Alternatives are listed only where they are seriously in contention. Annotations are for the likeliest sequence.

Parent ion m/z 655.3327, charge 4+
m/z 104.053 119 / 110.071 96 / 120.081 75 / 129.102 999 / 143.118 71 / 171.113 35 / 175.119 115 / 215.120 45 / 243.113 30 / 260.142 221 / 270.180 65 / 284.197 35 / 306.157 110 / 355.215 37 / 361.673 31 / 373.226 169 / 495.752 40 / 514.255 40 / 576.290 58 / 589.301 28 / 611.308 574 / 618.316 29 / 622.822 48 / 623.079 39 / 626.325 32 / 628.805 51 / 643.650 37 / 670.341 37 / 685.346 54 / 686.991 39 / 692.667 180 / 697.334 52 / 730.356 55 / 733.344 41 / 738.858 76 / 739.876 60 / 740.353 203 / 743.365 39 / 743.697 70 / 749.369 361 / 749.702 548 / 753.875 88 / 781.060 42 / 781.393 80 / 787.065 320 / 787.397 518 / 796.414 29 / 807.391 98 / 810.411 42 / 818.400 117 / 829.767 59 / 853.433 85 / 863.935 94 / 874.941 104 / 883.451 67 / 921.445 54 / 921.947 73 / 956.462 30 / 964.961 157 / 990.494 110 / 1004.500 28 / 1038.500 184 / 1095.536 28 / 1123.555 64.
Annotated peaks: 104.053 is imm M, 110.071 is imm H, 120.081 is imm F, 143.118 is int IG-CO, 171.113 is int IG, 175.119 is y1, 243.113 is b2-NH3, 260.142 is b2, 284.197 is int IGI, 306.157 is y5^2+, 355.215 is b3-H2O, 361.673 is y6-H2O^2+, 373.226 is b3, 495.752 is y8^2+, 514.255 is y4, 576.290 is y14^3+, 589.301 is b15^3+, 611.308 is y5, 643.650 is y16^3+, 692.667 is y17^3+, 730.356 is y18^3+, 738.858 is y12^2+, 740.353 is y6, 749.369 is y19^3+, 749.702 is y19^3+ iso1, 787.065 is y20^3+, 787.397 is y20^3+ iso1, 807.391 is y13^2+, 829.767 is y21^3+, 853.433 is y7, 863.935 is y14^2+, 874.941 is b15-NH3^2+, 883.451 is b15^2+, 921.445 is y15^2+, 921.947 is y15^2+ iso1, 964.961 is y16^2+, 990.494 is y8, 1004.500 is b17^2+, 1038.500 is y17^2+, 1123.555 is y19^2+
Best hit: MKIGIFSDLHNRTDHLEPAMHR
Conf.: 0.99
Molecular formula: C113H180N36O32S2 | Mass error: +0.4 ppm | Matched intensity: 71% | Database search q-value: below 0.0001 | From protein: Phosphodiesterase, MJ0936 family (Amuc_0099, B2ULQ0) | Residues: 1-22 | Protein's organism: Akkermansia muciniphila | Observed mass: 2617.302 Da | Order taken from the database: N11-D14, A19-H21

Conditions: Sample origin: Akkermansia muciniphila ATCC BAA-835. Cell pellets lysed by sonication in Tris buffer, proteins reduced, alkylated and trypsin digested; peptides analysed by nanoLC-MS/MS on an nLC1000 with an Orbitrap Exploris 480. Conditions of this sample: strain: MucT (ATCC BAA-835); material: cells; medium: basal medium; treatment: vehicle control; time: 12 h. Digested with trypsin. Acquired on Orbitrap Exploris 480 with HCD.